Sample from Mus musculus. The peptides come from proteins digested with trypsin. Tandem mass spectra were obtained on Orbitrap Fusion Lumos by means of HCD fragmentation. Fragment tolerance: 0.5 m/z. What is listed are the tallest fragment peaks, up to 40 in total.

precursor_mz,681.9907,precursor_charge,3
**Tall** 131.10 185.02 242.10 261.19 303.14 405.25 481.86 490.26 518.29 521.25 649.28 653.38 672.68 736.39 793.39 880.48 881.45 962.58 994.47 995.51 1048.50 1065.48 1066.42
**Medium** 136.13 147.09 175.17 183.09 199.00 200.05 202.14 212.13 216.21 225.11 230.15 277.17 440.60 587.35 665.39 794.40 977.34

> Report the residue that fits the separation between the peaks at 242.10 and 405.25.
The spacing of 163.15 matches tyrosine (Y), whose residue mass is 163.06.

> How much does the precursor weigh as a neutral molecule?
The neutral mass is 2042.950 Da, from (m/z − 1.00728) × 3.

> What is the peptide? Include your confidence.
LQYLFSQVANSGSQCDQR
Assignment confidence: very strong

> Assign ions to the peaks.
y1 175.17
y2 303.14
y4 521.25
y4(2+) 261.19
y5 649.28
y6 736.39
y7 793.39
y9 994.47
y10 1065.48
b2 242.10
b3 405.25
b4 518.29
b5 665.39
y9-NH3 977.34
b2-NH3 225.11
b8-NH3 962.58
y8(2+) or b7(2+) 440.60
b7 or y8 880.48
immonium Y 136.13
y7 13C 794.40
y9 13C 995.51
y10 13C 1066.42